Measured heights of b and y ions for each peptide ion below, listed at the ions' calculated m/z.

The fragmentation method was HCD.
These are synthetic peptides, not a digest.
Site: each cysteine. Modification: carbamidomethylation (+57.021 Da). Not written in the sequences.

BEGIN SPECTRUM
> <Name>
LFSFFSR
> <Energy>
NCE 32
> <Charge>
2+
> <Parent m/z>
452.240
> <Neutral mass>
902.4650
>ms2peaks
• (175.119, 7) (y1)
• (261.160, 10) (b2)
• (262.151, 3) (y2)
• (278.648, 1) (y4++)
• (348.192, 1) (b3)
• (409.219, 11) (y3)
• (556.288, 12) (y4)
• (643.320, 100) (y5)
• (790.388, 25) (y6)
END SPECTRUM

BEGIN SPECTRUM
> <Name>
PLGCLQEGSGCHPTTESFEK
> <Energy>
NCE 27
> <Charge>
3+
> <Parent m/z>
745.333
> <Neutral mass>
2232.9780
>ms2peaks
• (147.113, 17) (y1)
• (211.144, 39) (b2)
• (268.166, 17) (b3)
• (276.155, 8) (y2)
• (423.224, 4) (y3)
• (428.196, 18) (b4)
• (469.727, 13) (y8++)
• (510.256, 13) (y4)
• (538.256, 8) (y9++)
• (541.280, 10) (b5)
• (618.272, 2) (y10++)
• (639.298, 3) (y5)
• (646.782, 5) (y11++)
• (648.777, 20) (b12++)
• (669.339, 9) (b6)
• (690.298, 3) (y12++)
• (718.809, 27) (y13++)
• (740.346, 16) (y6)
• (783.330, 23) (y14++)
• (798.381, 7) (b7)
• (841.394, 5) (y7)
• (847.360, 19) (y15++)
• (855.403, 2) (b8)
• (862.872, 5) (b16++)
• (903.902, 27) (y16++)
• (906.388, 5) (b17++)
• (938.447, 55) (y8)
• (979.922, 3) (b18++)
• (983.917, 12) (y17++)
• (1012.428, 100) (y18++)
• (1044.443, 9) (b19++)
• (1068.970, 27) (y19++)
• (1075.505, 6) (y9)
• (1159.487, 7) (b11)
• (1296.546, 3) (b12)
• (1436.611, 5) (y13)
END SPECTRUM

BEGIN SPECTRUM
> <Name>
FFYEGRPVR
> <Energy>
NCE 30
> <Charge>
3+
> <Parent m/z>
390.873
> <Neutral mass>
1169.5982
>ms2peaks
• (175.119, 14) (y1)
• (186.124, 1) (y3++)
• (264.174, 1) (y4++)
• (292.685, 33) (y5++)
• (295.144, 3) (b2)
• (357.206, 9) (y6++)
• (371.240, 11) (y3)
• (438.738, 100) (y7++)
• (512.272, 77) (y8++)
• (584.363, 2) (y5)
• (713.405, 2) (y6)
END SPECTRUM

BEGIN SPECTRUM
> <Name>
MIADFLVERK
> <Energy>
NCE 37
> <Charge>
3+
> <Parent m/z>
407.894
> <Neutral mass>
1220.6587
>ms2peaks
• (147.113, 17) (y1)
• (245.132, 12) (b2)
• (266.166, 3) (y4++)
• (303.214, 21) (y2)
• (316.169, 3) (b3)
• (322.708, 5) (y5++)
• (396.242, 7) (y6++)
• (431.196, 4) (b4)
• (432.257, 39) (y3)
• (453.756, 4) (y7++)
• (489.274, 2) (y8++)
• (531.325, 100) (y4)
• (644.409, 53) (y5)
• (791.477, 30) (y6)
• (906.504, 18) (y7)
• (977.541, 14) (y8)
END SPECTRUM

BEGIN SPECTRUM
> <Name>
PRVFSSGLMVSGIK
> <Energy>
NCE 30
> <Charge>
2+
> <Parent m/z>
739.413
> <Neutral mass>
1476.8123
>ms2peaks
• (147.113, 100) (y1)
• (254.161, 24) (b2)
• (260.197, 27) (y2)
• (317.218, 45) (y3)
• (404.250, 84) (y4)
• (422.737, 12) (b8++)
• (488.258, 31) (b9++)
• (500.298, 5) (b4)
• (503.319, 22) (y5)
• (537.792, 11) (b10++)
• (581.308, 12) (b11++)
• (587.330, 3) (b5)
• (609.819, 19) (b12++)
• (634.359, 12) (y6)
• (666.361, 4) (b13++)
• (674.362, 3) (b6)
• (690.887, 5) (y13++)
• (747.443, 3) (y7)
• (844.468, 55) (b8)
• (891.497, 10) (y9)
• (975.508, 66) (b9)
• (978.529, 9) (y10)
• (1074.576, 40) (b10)
• (1125.597, 5) (y11)
• (1161.609, 15) (b11)
• (1218.630, 87) (b12)
• (1224.666, 14) (y12)
• (1331.714, 35) (b13)
END SPECTRUM